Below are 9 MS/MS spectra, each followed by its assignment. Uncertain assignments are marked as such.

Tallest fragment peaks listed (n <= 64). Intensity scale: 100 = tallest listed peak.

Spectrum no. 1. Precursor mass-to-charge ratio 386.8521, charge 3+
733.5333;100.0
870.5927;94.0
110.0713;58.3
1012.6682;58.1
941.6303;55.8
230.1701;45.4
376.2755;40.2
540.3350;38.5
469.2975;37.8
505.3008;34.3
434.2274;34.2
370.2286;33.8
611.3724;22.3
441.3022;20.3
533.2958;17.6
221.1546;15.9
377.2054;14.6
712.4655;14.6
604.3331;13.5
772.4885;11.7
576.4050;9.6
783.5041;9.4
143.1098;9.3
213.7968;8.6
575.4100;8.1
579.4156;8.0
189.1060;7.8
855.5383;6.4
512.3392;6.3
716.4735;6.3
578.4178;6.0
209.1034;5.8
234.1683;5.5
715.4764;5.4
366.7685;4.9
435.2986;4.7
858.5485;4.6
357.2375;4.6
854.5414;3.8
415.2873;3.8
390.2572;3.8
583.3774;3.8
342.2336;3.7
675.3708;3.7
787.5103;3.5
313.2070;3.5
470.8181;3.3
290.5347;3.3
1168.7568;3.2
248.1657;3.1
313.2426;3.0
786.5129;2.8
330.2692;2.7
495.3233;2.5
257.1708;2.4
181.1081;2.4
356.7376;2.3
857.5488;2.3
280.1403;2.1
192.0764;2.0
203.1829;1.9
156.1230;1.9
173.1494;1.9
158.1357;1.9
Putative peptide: none found

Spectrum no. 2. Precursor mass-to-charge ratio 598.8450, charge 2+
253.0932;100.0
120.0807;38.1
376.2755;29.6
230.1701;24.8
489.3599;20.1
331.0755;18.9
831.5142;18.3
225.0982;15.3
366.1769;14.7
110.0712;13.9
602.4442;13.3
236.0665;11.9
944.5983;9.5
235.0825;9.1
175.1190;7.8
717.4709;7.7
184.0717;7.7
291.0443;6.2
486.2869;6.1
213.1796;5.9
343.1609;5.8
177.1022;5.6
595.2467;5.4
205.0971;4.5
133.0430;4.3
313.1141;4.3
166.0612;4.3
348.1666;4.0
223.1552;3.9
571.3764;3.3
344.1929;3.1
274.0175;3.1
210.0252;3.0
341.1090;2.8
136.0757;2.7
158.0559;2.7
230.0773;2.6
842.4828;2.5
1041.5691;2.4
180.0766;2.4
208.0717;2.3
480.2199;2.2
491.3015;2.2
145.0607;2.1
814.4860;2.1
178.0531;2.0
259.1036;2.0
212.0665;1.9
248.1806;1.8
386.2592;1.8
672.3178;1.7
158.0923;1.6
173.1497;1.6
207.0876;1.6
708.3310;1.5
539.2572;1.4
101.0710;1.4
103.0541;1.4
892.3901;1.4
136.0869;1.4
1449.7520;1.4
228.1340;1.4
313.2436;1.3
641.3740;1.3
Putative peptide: DHINDIIK(+229.16)
P(correct): 0.99
Runners-up: none
Modifications: a TMT 6/10/11-plex tag on K8
Formula: C50[13C]4H90N13[15N]O16
Protein match: Ras GTPase-activating-like protein IQGAP1 (IQGAP1, P46940)
Position in protein: 834-841
Taxon: Homo sapiens
Stretches of unproven order: D1-H2
Peak identities: 110.07 (immonium H), 225.10 (a2), 228.13 (internal IN), 230.08 (internal ND), 230.17 (cleaved tag), 235.08 (b2-H2O), 253.09 (b2), 343.16 (internal IND), 348.17 (b3-H2O), 366.18 (b3), 376.28 (y1), 480.22 (b4), 489.36 (y2), 595.25 (b5), 602.44 (y3), 708.33 (b6), 717.47 (y4), 814.49 (y5-NH3), 831.51 (y5), 944.60 (y6)

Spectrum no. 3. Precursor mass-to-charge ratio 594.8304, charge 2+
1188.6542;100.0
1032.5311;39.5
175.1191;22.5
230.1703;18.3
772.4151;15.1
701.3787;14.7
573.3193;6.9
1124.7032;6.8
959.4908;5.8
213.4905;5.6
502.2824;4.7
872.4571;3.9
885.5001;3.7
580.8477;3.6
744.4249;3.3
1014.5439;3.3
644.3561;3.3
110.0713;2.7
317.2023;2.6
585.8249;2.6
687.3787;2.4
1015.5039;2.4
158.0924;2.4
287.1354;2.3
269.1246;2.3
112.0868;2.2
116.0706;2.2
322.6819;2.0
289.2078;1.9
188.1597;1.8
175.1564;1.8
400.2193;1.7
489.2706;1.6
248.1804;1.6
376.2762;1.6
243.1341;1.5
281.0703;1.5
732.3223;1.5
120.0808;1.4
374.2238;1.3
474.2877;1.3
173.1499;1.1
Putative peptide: (+229.16)-SGQAAGALER
P(correct): 0.99
Runners-up: none
Modifications: a TMT 6/10/11-plex tag on the N-terminus
Formula: C46[13C]4H86N15[15N]O17
Protein match: Malonyl-CoA decarboxylase, mitochondrial (MLYCD, O95822)
Position in protein: 29-38
Taxon: Homo sapiens
Stretches of unproven order: none
Peak identities: 112.09 (immonium R-NH3), 158.09 (y1-NH3), 175.12 (y1), 230.17 (cleaved tag), 287.14 (y2-NH3), 289.21 (a1), 317.20 (b1), 374.22 (b2), 400.22 (y3-NH3), 474.29 (a3), 502.28 (b3), 573.32 (b4), 585.82 (precursor-H2O^2+), 644.36 (b5), 687.38 (y7), 701.38 (b6), 744.42 (a7), 772.42 (b7), 872.46 (y9), 885.50 (b8), 1014.54 (b9), 1188.65 (precursor)

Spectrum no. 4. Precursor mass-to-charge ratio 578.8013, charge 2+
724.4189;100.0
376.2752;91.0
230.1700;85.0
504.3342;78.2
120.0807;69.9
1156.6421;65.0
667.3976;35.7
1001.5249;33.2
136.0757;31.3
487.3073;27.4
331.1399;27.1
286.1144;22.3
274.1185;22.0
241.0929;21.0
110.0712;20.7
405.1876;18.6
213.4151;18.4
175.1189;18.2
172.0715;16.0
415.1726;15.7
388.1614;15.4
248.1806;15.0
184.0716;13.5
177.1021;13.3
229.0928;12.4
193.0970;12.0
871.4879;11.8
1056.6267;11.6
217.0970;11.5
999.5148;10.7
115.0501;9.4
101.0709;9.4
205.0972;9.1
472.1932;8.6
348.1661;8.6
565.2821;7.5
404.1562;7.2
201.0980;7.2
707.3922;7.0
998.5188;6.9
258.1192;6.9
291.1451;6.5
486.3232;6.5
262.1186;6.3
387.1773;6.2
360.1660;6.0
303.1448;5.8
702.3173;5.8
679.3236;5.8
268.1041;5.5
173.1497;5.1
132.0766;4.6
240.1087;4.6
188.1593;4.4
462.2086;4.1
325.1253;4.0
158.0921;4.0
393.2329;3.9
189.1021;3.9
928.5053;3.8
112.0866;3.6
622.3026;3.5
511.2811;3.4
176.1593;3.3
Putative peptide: GGGGGFGYQK(+229.16)
P(correct): 0.99
Runners-up: none
Modifications: a TMT 6/10/11-plex tag on K10
Formula: C49[13C]4H78N13[15N]O15
Protein match: ATP-dependent RNA helicase DDX18 (DDX18, Q9NVP1)
Position in protein: 636-645
Taxon: Homo sapiens
Stretches of unproven order: none
Peak identities: 101.07 (immonium Q), 115.05 (b2), 120.08 (immonium F), 136.08 (immonium Y), 172.07 (b3), 177.10 (internal GF-CO), 201.10 (a4), 205.10 (internal GF), 229.09 (b4), 230.17 (cleaved tag), 258.12 (a5), 262.12 (internal GGF), 268.10 (b5-H2O), 286.11 (b5), 376.28 (y1), 415.17 (b6-H2O), 472.19 (b7-H2O), 486.32 (y2-H2O), 487.31 (y2-NH3), 504.33 (y2), 667.40 (y3), 707.39 (y4-NH3), 724.42 (y4), 871.49 (y5), 928.51 (y6)

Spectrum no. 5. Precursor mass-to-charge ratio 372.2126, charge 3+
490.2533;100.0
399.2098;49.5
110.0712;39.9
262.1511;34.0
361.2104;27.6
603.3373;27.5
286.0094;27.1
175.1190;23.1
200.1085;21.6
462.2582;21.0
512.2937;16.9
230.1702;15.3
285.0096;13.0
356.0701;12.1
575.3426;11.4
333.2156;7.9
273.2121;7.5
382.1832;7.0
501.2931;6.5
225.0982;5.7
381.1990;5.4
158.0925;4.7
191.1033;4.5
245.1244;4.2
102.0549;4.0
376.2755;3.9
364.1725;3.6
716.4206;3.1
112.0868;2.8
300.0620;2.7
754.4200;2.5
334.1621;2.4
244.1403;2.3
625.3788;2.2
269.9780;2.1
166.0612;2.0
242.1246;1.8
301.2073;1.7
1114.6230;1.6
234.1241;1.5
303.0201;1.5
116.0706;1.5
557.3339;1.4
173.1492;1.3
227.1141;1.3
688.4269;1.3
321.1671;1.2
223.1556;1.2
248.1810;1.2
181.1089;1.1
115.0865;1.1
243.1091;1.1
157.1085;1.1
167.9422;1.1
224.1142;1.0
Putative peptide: (+229.16)-MELLHSR
P(correct): 0.99
Runners-up: none
Modifications: a TMT 6/10/11-plex tag on the N-terminus
Formula: C45[13C]4H84N13[15N]O13S
Protein match: Junction plakoglobin (JUP, P14923)
Position in protein: 631-637
Taxon: Homo sapiens
Stretches of unproven order: none
Peak identities: 102.05 (immonium E), 110.07 (immonium H), 112.09 (immonium R-NH3), 157.11 (y1-H2O), 158.09 (y1-NH3), 175.12 (y1), 191.10 (y3-H2O^2+), 200.11 (y3^2+), 225.10 (internal HS), 230.17 (cleaved tag), 244.14 (y2-H2O), 245.12 (y2-NH3), 262.15 (y2), 333.22 (a1), 361.21 (b1), 381.20 (y3-H2O), 382.18 (y3-NH3), 399.21 (y3), 462.26 (a2), 490.25 (b2), 512.29 (y4), 575.34 (a3), 603.34 (b3), 625.38 (y5), 688.43 (a4), 716.42 (b4), 754.42 (y6), 1114.62 (precursor)

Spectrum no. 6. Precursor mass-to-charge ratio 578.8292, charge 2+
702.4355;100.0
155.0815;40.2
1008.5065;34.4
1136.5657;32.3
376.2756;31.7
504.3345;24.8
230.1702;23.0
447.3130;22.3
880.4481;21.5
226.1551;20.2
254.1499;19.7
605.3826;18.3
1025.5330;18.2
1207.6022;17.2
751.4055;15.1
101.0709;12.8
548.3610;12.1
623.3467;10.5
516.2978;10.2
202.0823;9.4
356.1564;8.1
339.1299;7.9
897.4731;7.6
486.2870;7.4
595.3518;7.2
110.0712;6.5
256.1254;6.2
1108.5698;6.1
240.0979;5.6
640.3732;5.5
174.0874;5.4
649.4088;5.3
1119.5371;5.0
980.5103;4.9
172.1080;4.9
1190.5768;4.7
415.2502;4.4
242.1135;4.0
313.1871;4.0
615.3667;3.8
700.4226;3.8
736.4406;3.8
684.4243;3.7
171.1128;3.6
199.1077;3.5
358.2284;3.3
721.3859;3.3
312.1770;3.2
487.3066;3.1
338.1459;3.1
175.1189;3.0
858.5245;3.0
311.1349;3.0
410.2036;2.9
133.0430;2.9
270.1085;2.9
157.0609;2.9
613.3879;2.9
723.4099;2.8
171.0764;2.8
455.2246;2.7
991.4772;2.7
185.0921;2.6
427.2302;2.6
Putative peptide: NSPGVPTGAK(+229.16)
P(correct): 0.99
Runners-up: none
Modifications: a TMT 6/10/11-plex tag on K10
Formula: C47[13C]4H86N13[15N]O16
Protein match: Golgin subfamily A member 2 (GOLGA2, Q08379)
Position in protein: 36-45
Taxon: Homo sapiens
Stretches of unproven order: N1-S2
Peak identities: 174.09 (a2), 202.08 (b2), 230.17 (cleaved tag), 242.11 (internal SPG), 254.15 (internal PGV), 338.15 (b4-H2O), 339.13 (b4-NH3), 356.16 (b4), 376.28 (y1), 427.23 (a5), 447.31 (y2), 455.22 (b5), 487.31 (y3-NH3), 504.33 (y3), 605.38 (y4), 684.42 (y5-H2O), 702.44 (y5), 858.52 (y7)

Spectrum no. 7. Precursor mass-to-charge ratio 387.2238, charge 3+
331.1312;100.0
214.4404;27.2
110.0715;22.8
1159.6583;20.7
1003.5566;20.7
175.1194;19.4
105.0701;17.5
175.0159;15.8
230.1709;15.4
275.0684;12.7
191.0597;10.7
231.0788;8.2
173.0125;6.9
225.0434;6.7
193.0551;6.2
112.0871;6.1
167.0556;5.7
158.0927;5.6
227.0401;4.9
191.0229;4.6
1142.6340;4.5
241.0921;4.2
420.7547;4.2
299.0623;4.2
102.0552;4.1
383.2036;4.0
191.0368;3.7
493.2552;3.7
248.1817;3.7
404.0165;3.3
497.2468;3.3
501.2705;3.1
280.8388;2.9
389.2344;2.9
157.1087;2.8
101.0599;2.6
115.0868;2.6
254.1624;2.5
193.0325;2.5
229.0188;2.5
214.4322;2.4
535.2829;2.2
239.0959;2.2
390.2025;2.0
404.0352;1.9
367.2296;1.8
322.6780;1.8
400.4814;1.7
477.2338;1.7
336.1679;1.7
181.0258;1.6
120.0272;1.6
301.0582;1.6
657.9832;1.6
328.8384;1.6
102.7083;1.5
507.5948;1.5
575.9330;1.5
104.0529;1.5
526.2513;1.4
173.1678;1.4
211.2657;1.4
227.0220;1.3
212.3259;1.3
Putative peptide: RPENMK(+229.16)R
P(correct): 0.70
Runners-up: none
Peak identities: 102.06 (immonium E), 104.05 (immonium M), 112.09 (immonium R-NH3), 157.11 (y1-H2O), 158.09 (y1-NH3), 175.12 (y1), 230.17 (cleaved tag), 254.16 (b2), 383.20 (b3), 389.23 (y4^2+), 497.25 (b4), 1003.56 (y6), 1159.66 (precursor)

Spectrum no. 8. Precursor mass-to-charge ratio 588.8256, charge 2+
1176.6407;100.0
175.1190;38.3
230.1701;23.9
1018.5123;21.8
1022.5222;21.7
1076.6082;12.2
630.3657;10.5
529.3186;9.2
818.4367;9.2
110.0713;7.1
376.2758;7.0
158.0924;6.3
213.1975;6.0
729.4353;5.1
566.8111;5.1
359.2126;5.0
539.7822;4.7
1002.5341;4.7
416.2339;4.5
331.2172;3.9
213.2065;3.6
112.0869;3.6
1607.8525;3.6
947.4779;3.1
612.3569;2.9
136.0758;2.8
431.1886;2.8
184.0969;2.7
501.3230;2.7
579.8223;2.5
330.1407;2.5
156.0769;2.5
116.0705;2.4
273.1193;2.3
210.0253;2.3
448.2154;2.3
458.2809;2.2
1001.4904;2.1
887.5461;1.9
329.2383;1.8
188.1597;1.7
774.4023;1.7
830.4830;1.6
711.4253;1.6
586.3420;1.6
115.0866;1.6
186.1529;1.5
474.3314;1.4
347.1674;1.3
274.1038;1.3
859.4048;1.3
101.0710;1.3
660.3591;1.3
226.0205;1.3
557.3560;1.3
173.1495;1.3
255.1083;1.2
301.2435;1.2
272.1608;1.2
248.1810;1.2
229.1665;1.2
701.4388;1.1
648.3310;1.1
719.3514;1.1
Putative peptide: (+229.16)-EGITVTGN(+0.98)R
P(correct): 0.99
Runners-up: none
Modifications: a TMT 6/10/11-plex tag on the N-terminus and deamidation on N8
Formula: C46[13C]4H86N13[15N]O18
Protein match: Guanylate-binding protein 6 (GBP6, Q6ZN66)
Position in protein: 283-291
Taxon: Homo sapiens
Stretches of unproven order: G7-N8
Peak identities: 112.09 (immonium R-NH3), 158.09 (y1-NH3), 175.12 (y1), 230.17 (cleaved tag), 272.16 (internal GIT), 273.12 (y2-NH3), 274.10 (internal TGN(+0.98)), 330.14 (y3-NH3), 331.22 (a1), 347.17 (y3), 359.21 (b1), 416.23 (b2), 431.19 (y4-NH3), 448.22 (y4), 501.32 (a3), 529.32 (b3), 579.82 (precursor-H2O^2+), 612.36 (b4-H2O), 630.37 (b4), 648.33 (y6), 701.44 (a5), 711.43 (b5-H2O), 729.44 (b5), 818.44 (y8), 830.48 (b6), 1002.53 (b8), 1176.64 (precursor)

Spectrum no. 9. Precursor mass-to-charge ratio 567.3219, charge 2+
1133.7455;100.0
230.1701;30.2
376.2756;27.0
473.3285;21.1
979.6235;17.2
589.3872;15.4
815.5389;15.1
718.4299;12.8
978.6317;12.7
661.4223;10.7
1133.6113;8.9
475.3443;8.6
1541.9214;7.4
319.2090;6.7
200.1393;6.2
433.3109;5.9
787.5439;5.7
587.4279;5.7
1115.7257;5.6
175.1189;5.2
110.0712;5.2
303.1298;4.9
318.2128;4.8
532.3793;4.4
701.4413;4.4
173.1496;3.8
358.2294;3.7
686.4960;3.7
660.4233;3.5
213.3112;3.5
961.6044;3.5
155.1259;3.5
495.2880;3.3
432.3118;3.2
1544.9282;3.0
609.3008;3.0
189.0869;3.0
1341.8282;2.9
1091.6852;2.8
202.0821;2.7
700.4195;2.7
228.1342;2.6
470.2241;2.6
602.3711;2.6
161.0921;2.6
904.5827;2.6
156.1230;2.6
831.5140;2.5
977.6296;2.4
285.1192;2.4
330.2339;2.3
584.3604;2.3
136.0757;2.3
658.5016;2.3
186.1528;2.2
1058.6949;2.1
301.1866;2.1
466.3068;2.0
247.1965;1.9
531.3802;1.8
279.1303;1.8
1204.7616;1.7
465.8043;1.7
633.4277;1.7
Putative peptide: TSNLENVK(+229.16)
P(correct): 0.99
Runners-up: none
Modifications: a TMT 6/10/11-plex tag on K8
Formula: C45[13C]4H85N12[15N]O17
Protein match: Histamine N-methyltransferase (HNMT, P50135)
Position in protein: 105-112
Taxon: Homo sapiens
Stretches of unproven order: T1-S2
Peak identities: 161.09 (a2), 189.09 (b2), 230.17 (cleaved tag), 285.12 (b3-H2O), 303.13 (b3), 376.28 (y1), 475.34 (y2), 589.39 (y3), 700.42 (y4-H2O), 718.43 (y4), 831.51 (y5)

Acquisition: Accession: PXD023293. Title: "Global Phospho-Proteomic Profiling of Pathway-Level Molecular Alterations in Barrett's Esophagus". The specimen is from Homo sapiens. Protease used: trypsin. Mass spectrometer used: Q Exactive HF-X. Charge deconvolution was applied to those fragments whose charge was readable.